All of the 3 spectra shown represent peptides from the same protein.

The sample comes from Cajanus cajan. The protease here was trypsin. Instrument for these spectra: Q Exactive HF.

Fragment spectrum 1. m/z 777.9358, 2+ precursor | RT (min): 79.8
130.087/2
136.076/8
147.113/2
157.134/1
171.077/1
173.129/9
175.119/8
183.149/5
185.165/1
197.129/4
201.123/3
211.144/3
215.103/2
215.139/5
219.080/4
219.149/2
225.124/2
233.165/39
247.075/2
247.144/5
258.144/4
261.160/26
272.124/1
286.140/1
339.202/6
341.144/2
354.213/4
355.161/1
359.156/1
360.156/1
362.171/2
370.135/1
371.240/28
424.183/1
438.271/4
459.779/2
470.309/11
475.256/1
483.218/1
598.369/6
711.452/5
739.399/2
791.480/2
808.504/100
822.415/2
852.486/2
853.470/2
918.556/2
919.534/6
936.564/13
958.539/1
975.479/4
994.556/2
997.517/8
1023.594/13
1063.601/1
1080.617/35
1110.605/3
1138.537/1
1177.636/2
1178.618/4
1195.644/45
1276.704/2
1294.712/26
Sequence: LFVDGSQPLQVPVR (0.99)
Ion assignments:
y1	175.12
int(PL-CO)	183.15
int(VP)	197.13
int(PL)	211.14
int(VD)	215.10
int(FV-CO)	219.15
a2	233.17
int(FV)	247.14
b2	261.16
int(VDG)	272.12
int(QPL)	339.20
y3-NH3	354.21
int(VDGS)	359.16
int(FVD)	362.17
y3	371.24
int(PLQV)	438.27
y4	470.31
b4	475.26
y5	598.37
y6	711.45
y7-NH3	791.48
y7	808.50
y8-NH3	919.53
y8	936.56
y9	1023.59
y10	1080.62
y11-H2O	1177.64
y11-NH3	1178.62
y11	1195.64
y12-H2O	1276.70
y12	1294.71

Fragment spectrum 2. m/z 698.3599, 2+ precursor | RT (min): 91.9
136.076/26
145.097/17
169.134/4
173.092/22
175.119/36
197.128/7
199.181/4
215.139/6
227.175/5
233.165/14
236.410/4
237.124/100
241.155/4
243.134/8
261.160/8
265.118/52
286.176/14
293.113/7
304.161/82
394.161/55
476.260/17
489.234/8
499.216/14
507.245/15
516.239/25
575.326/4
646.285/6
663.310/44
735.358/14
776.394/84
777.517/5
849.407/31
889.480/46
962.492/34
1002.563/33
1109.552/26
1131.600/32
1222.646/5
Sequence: TYELIIFPDER (0.99)
Ion assignments:
imm Y	136.08
y1	175.12
int(LI-CO)	199.18
int(EL-CO)	215.14
int(LI)	227.18
int(IF-CO)	233.17
a2	237.12
int(EL)	243.13
int(IF)	261.16
b2	265.12
int(YE)	293.11
y2	304.16
b3	394.16
b4-H2O	489.23
y4-NH3	499.22
b4	507.25
y4	516.24
y5-NH3	646.29
y5	663.31
y6	776.39
y7	889.48
y8	1002.56
y9	1131.60

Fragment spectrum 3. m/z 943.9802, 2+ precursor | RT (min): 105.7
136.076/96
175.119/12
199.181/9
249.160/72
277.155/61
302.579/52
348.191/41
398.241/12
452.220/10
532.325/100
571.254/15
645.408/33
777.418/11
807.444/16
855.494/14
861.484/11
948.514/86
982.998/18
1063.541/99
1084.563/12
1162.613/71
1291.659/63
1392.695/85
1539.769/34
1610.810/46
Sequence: YIAFTEVDSSEIPLFR (0.99)
Ion assignments:
imm Y	136.08
y1	175.12
a2	249.16
b2	277.16
b3	348.19
y4	532.33
y5	645.41
y7	861.48
y8	948.51
y9	1063.54
y10	1162.61
y11	1291.66
y12	1392.70
y13	1539.77
y14	1610.81

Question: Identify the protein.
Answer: Dipeptidyl peptidase 8 (KK1_030307, A0A151RZQ1).

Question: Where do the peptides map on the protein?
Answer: YIAFTEVDSSEIPLFR (219-234), LFVDGSQPLQVPVR (426-439), TYELIIFPDER (721-731).

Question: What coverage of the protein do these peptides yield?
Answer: 5% of the protein: 41 of 755 residues.